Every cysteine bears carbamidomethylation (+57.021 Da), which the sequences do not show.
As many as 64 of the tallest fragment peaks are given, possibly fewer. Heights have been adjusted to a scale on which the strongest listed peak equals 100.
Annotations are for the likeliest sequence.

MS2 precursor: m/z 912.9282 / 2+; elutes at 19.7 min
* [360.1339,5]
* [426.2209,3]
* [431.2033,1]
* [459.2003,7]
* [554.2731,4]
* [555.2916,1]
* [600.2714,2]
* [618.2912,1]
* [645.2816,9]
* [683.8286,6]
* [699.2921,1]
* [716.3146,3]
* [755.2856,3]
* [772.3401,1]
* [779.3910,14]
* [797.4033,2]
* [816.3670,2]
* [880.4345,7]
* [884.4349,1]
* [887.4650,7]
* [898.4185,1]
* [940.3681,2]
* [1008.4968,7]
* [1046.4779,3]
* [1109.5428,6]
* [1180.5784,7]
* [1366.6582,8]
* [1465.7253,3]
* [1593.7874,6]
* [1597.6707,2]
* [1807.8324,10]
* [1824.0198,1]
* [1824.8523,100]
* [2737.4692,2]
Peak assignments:
mz,ion
426.22,y3
554.27,y4
779.39,y6
880.43,y7
1008.50,y8
1109.54,y9
1180.58,y10
1366.66,y11
683.83,y11^2
1465.73,y12
1593.79,y13
797.40,y13^2
360.13,b3
459.20,b4
645.28,b5
716.31,b6
1046.48,b9
699.29,b6-NH3
431.20,a4
1824.85,precursor
Suggested sequence: ACQVWATQTPQQHNR, 99%
Modifications: only the fixed ones; Formula: C76H117N27O24S; Matched intensity: 84%; Backbone bonds with an ion: 10 of 14; Observed mass: 1823.842 Da; Order not shown by the fragments: A1-C2, P10-Q11, H13-R15

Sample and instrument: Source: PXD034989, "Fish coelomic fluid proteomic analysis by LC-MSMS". Cleavage enzyme: trypsin. Source instrument: timsTOF Pro.